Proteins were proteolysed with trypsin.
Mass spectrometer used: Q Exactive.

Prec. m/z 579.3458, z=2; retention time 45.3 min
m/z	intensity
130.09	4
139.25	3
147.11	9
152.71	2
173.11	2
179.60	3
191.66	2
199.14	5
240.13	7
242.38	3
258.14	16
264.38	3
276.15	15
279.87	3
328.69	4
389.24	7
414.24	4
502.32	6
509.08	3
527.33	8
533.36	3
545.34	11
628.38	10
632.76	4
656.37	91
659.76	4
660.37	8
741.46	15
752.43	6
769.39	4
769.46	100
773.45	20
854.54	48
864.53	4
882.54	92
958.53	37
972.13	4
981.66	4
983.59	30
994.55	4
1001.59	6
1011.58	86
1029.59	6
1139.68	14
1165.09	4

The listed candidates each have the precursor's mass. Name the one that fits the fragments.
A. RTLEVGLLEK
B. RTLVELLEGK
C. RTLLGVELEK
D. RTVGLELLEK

It is D, RTVGLELLEK. b and y ions matched in the spectrum: 10 for A, 3 for B, 7 for C and 12 for D.

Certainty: 0.99
Fragment matches:
130.09: y1-NH3
147.11: y1
258.14: y2-H2O
276.15: y2
328.69: b6^2
389.24: y3
414.24: b4
502.32: y4
527.33: b5
628.38: a6
656.37: b6
741.46: a7
752.43: b7-NH3
769.46: b7
854.54: a8
864.53: b8-H2O
882.54: b8
983.59: a9
994.55: b9-NH3
1001.59: y9
1011.58: b9